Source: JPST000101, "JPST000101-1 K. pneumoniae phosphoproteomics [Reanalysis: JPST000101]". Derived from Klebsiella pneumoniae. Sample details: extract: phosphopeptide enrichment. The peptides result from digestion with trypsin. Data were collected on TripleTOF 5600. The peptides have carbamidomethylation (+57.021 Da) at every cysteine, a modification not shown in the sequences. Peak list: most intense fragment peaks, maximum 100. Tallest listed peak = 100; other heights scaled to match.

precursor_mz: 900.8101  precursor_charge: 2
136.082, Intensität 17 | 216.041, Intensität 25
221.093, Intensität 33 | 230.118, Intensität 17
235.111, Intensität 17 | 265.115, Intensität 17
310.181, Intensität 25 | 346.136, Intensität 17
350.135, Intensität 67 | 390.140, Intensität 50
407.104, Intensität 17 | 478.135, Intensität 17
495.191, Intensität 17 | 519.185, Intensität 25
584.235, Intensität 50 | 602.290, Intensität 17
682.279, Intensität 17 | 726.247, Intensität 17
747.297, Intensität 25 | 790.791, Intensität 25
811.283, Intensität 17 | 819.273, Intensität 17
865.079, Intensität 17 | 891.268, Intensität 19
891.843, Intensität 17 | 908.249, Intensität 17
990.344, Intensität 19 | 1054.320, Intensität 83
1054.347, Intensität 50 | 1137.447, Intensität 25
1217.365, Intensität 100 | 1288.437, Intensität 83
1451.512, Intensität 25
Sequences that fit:
1) YGEYAYY[+79.9663]EYEY[+79.9663]K | 0.90
2) YGEYAYYEY[+79.9663]EY[+79.9663]K | 0.05
Localization is not certain.
PTMs: phosphorylation on Y7 and phosphorylation on Y11
Theoretical neutral mass: 1799.6045 Da
Mass error: +0.6 ppm
Share of listed intensity explained: 67%
Cleavages seen: 9 of 11
Measured neutral mass: 1799.606 Da
Stretches of unproven order: E8-Y9, Y11-K12
Annotated peaks for the leading candidate: Y(ph) immonium (216.041), b_2 (221.093), b_3 (350.135), y_2 (390.140), internal-AYY[+79.9663] (478.135), b_4-H2O (495.191), y_3 (519.185), b_5 (584.235), y_9++ (726.247), b_6 (747.297), y_5 (811.283), y_11++ (819.273), b_7 (990.344), y_6 (1054.320), y_7 (1217.365), y_8 (1288.437), y_9 (1451.512)